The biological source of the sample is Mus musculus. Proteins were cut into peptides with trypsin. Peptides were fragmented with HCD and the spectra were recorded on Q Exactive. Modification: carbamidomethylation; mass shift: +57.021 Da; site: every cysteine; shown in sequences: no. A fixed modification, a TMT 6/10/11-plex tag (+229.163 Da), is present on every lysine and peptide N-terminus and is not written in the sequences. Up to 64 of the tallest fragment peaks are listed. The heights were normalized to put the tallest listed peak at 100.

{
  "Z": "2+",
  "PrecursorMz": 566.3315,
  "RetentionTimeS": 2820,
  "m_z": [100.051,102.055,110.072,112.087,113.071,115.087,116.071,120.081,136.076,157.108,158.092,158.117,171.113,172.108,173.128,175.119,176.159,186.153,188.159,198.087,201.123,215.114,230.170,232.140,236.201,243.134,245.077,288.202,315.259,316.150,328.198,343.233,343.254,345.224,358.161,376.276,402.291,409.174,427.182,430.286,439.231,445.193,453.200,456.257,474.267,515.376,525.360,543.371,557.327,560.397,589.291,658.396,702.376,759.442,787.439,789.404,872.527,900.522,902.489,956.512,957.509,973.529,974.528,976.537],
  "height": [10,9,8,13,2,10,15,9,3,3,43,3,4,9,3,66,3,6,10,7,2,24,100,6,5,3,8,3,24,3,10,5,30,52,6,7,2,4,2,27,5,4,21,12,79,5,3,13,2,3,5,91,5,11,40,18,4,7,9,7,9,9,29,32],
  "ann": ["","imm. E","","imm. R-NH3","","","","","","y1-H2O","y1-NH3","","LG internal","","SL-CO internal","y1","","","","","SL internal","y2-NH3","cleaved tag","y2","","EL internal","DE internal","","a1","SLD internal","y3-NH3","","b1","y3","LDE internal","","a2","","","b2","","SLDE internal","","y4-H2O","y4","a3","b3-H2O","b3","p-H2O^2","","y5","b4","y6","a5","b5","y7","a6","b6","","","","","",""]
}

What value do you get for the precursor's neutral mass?
The m/z less the proton mass (1.00728), all multiplied by 2, is 1130.648 Da.

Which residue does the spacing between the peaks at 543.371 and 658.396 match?
Here the gap is 115.025, a match for aspartate (D) with its residue mass of 115.027.

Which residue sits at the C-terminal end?
Arginine, i.e. R.

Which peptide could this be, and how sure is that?
LSLDELGR
Conf.: near certain, 99%